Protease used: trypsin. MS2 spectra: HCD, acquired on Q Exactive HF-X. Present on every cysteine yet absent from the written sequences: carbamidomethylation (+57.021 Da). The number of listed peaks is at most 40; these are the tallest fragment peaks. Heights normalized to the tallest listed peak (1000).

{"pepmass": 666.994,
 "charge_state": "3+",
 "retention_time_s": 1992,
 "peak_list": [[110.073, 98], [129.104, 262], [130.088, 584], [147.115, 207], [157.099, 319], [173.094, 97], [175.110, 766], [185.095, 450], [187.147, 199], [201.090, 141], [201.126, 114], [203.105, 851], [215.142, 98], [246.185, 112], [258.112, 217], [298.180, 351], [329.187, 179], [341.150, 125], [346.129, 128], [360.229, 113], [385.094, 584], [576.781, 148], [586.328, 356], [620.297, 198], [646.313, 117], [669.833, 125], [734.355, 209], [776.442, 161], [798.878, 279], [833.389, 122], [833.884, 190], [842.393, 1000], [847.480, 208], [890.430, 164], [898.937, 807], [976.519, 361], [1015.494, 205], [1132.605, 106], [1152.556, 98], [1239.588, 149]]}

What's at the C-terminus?
Lysine, written K.

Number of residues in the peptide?
A total of 18 residues.

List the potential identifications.
TTLSEEVSHSNNNPENVK
Estimated probability: 0.99
Other contenders: none found

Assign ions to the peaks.
110.073 [imm. H] | 129.104 [y1-H2O] | 130.088 [y1-NH3] | 147.115 [y1] | 175.110 [a2] | 185.095 [b2-H2O] | 187.147 [int TL-CO] | 201.126 [int LS] | 203.105 [b2] | 215.142 [int TL] | 246.185 [y2] | 298.180 [b3-H2O] | 341.150 [int NPE] | 346.129 [int SEE] | 360.229 [y3] | 576.781 [y10++] | 586.328 [y5] | 620.297 [y11++] | 669.833 [y12++] | 734.355 [y13++] | 798.878 [y14++] | 833.389 [y15-H2O++] | 833.884 [y15-NH3++] | 842.393 [y15++] | 890.430 [y16-NH3++] | 898.937 [y16++] | 1015.494 [y9] | 1152.556 [y10] | 1239.588 [y11]
Likely co-fragmented peptide: AEGVEATQATISR [z=2] - 201.090 [b2] | 258.112 [b3] | 776.442 [y7] | 847.480 [y8] | 976.519 [y9] | 1132.605 [y11]